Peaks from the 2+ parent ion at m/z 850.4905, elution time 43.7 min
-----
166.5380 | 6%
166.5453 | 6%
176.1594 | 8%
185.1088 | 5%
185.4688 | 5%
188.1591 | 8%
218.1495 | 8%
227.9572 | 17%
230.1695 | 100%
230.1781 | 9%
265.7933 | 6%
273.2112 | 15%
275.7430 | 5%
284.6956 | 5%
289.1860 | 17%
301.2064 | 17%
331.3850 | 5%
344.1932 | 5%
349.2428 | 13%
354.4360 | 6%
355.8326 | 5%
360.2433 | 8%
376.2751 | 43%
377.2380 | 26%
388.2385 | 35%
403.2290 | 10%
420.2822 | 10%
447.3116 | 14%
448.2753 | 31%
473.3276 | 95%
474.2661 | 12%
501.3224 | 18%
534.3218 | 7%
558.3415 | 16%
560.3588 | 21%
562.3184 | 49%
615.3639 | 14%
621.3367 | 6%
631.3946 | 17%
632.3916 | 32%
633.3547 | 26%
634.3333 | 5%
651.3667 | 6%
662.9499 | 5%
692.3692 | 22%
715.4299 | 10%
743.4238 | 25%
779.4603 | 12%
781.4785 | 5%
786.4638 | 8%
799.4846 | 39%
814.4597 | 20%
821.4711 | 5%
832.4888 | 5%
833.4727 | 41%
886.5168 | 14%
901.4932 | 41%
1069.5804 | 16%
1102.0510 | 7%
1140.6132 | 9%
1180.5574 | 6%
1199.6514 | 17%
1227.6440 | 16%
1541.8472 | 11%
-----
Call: (+229.16)-ASIGGQASPAASPK(+229.16), probability 99%
Molecular formula: C68[13C]8H128N18[15N]2O23; Error: -0.3 ppm; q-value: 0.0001; Source protein: Otefin (Ote, P20240); Position in protein: 43-56; Protein's organism: Drosophila melanogaster; Residues whose order the peaks leave open: P9-A10
Labelled peaks:
m/z 376.2751: y1
m/z 473.3276: y2
m/z 560.3588: y3
m/z 631.3946: y4
m/z 799.4846: y6
m/z 886.5168: y7
m/z 1199.6514: y11
m/z 301.2064: b1
m/z 388.2385: b2
m/z 501.3224: b3
m/z 558.3415: b4
m/z 615.3639: b5
m/z 743.4238: b6
m/z 814.4597: b7
m/z 901.4932: b8
m/z 1069.5804: b10
m/z 1140.6132: b11
m/z 1227.6440: b12
m/z 781.4785: y6-H2O
m/z 273.2112: a1
m/z 360.2433: a2
m/z 715.4299: a6
m/z 786.4638: a7
m/z 230.1695: cleaved tag

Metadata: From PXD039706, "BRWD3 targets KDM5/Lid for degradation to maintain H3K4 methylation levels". The sample was obtained from Drosophila melanogaster. Sample details: material: embryos; time: 18-24 h after egg laying; extract: anti-HA immunoprecipitation; mixed conditions: BRWD3-HA IP and Oregon-R control IP, 3 replicates each. The digest was prepared with trypsin. MS/MS on Orbitrap Fusion, fragmentation by HCD.